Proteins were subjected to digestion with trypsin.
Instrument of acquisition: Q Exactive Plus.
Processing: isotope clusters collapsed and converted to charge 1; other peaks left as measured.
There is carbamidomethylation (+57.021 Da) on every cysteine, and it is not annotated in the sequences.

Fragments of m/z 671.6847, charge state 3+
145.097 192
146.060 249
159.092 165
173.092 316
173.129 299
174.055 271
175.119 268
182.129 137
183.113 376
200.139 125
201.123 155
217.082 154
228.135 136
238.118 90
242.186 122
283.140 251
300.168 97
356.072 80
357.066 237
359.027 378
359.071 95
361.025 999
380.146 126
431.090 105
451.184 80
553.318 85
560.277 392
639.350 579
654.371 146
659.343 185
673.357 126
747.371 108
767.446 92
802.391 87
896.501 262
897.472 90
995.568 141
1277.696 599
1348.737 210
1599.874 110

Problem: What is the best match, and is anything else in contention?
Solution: TAISEYAPGQVEITLQHR
Assignment confidence: almost certain, 99%

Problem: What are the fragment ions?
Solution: y11 1277.696, y11^2 639.350, b2 173.092, y1 175.119, y7 896.501, internal PGQ 283.140, y12 1348.737, a2 145.097, y5 654.371, y8 995.568, internal SEY 380.146, y6 767.446, y4 553.318, internal SEYA 451.184

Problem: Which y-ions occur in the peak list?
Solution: y1, y4, y5, y6, y7, y8, y11 and y12.

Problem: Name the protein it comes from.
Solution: Gamma-glutamylputrescine synthetase PuuA (puuA_3, A0A080VRN4), residues 204 to 221; number of other genes with the same peptide: 4.